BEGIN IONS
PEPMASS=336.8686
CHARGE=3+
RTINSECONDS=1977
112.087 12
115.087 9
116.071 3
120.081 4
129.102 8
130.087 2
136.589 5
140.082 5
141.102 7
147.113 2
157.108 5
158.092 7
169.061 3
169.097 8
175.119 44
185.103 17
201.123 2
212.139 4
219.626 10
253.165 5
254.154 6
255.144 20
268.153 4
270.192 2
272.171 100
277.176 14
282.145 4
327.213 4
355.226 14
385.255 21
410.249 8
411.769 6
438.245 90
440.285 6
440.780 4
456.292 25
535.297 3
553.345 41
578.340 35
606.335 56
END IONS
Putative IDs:
1. EGLRPALPR - very high, 99%
PTMs: none
Chemical formula: C44H77N15O12
Theoretical neutral mass: 1007.5876 Da
Intensity explained: 81%
Cleavages seen: 7 of 8
From protein: Mitogen-activated protein kinase kinase kinase 14 (MAP3K14, Q99558)
Residues: 215-223
Organism: Homo sapiens
Assigned peaks:
* 175.119 = y1
* 272.171 = y2
* 136.589 = y2^2+
* 385.255 = y3
* 456.292 = y4
* 553.345 = y5
* 277.176 = y5^2+
* 355.226 = y6^2+
* 411.769 = y7^2+
* 157.108 = y1-H2O
* 158.092 = y1-NH3
* 255.144 = y2-NH3
* 169.061 = b2-H2O
* 282.145 = b3-H2O
* 438.245 = b4-H2O
* 219.626 = b4-H2O^2+
* 535.297 = b5-H2O
* 268.153 = b5-H2O^2+
* 606.335 = b6-H2O
* 141.102 = PA-CO internal
* 169.097 = PA internal
* 270.192 = LR internal
* 327.213 = GLR internal
* 112.087 = imm. R-NH3

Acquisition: Species: Homo sapiens. Tandem mass spectra were obtained by HCD.